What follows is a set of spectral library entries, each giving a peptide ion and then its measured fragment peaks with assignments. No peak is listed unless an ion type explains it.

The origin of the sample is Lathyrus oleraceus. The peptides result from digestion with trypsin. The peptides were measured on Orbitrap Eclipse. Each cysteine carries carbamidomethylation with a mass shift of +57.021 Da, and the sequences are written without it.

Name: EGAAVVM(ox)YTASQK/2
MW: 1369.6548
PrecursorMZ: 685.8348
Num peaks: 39
101.071 3 immonium Q
129.102 5 y1-H2O
147.113 5 y1
169.061 9 b2-H2O
187.071 11 b2
200.103 6 GAA internal
240.098 14 b3-H2O
247.111 5 VM(ox) internal
257.161 3 y2-H2O
258.109 23 b3
258.144 5 y2-NH3
275.171 4 y2
299.172 6 GAAV internal
301.151 6 a4
311.136 33 b4-H2O
329.146 29 b4
346.182 3 VVM(ox) internal
362.204 18 y3
400.220 15 a5
410.204 21 b5-H2O
428.215 14 b5
433.242 17 y4
440.232 3 y8-CH4SO++
472.233 11 y8++
509.272 6 b6-H2O
511.226 3 VM(ox)YT internal
534.289 23 y5
656.305 3 b7-H2O
697.354 41 y6
780.390 25 y7-CH4SO
826.382 3 y7-H2O
844.389 56 y7
879.460 60 y8-CH4SO
925.448 3 y8-H2O
943.457 100 y8
978.527 21 y9-CH4SO
1042.526 32 y9
1049.567 10 y10-CH4SO
1113.561 11 y10
Match confidence: almost certain

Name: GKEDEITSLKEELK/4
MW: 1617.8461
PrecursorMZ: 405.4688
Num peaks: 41
102.055 8 immonium E
129.102 100 y1-H2O
130.086 29 y1-NH3
147.113 29 y1
161.092 18 TS-CO internal
186.124 20 b2
189.087 10 TS internal
197.129 9 IT-H2O internal
215.140 5 IT internal
227.067 7 ED-H2O internal
240.135 10 KE-H2O internal
242.187 10 y2-H2O
245.077 6 ED internal
258.145 5 KE internal
259.093 6 EE internal
260.198 32 y2
297.157 17 b3-H2O
315.170 12 b3
323.692 5 y5++
356.110 5 EDE-H2O internal
371.230 13 y3-H2O
374.120 8 EDE internal
380.235 12 y6++
387.189 9 b7++
389.241 8 y3
412.184 10 b4-H2O
423.751 32 y7++
430.194 23 b4
458.262 5 SLKE internal
465.268 6 y8-H2O++
474.275 37 y8++
500.272 23 y4-H2O
502.214 6 KEDE internal
518.283 33 y4
541.226 15 b5-H2O
559.237 38 b5
628.367 6 y5-H2O
646.378 53 y5
759.461 24 y6
846.492 15 y7
947.540 5 y8
Match confidence: almost certain

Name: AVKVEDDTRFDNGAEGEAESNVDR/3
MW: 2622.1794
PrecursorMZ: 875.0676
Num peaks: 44
143.118 18 a2
171.113 4 b2
175.119 21 y1
228.171 6 VK internal
290.146 3 y2
299.208 7 b3
370.282 3 a4
380.266 8 b4-H2O
398.277 23 b4
520.250 3 DTRF internal
527.319 5 b5
590.289 15 y5
638.813 4 b11++
642.346 4 b6
719.332 11 y6
757.371 5 b7
759.861 3 b14++
790.368 22 y7
818.365 48 y22+++
824.383 5 b15++
851.382 4 y23+++
869.065 4 precursor-H2O+++
869.394 11 precursor-NH3+++
917.416 4 b17++
919.410 7 y8
925.409 4 y17-NH3++
933.914 65 y17++
976.432 30 y9
982.419 3 y18-H2O++
991.427 24 y18++
1040.423 4 y19-NH3++
1048.939 32 y19++
1087.466 3 y10-H2O
1104.454 14 y20-H2O++
1113.461 97 y20++
1153.990 5 y21-H2O++
1154.487 11 y21-NH3++
1162.995 100 y21++
1176.514 5 y11
1218.030 3 y22-H2O++
1218.535 6 y22-NH3++
1227.039 29 y22++
1233.530 5 y12
1347.572 17 y13
Match confidence: almost certain

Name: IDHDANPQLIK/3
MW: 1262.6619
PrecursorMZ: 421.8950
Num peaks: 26
101.070 19 immonium Q
110.070 45 immonium H
129.101 100 y1-H2O
130.085 69 y1-NH3
147.112 96 y1
187.143 89 y3++
201.123 18 a2
260.196 31 y2
291.186 22 y5-NH3++
299.700 71 y5++
339.203 66 PQL internal
366.176 23 b3
368.120 34 DHD internal
373.280 37 y3
438.172 16 HDAN internal
439.158 28 DHDA internal
452.288 14 PQLI internal
463.193 15 b4-H2O
481.203 43 b4
484.312 34 y4-NH3
501.341 27 y4
524.249 16 a5
552.242 77 b5
598.392 69 y5
649.259 26 b6-NH3
666.284 48 b6
Match confidence: almost certain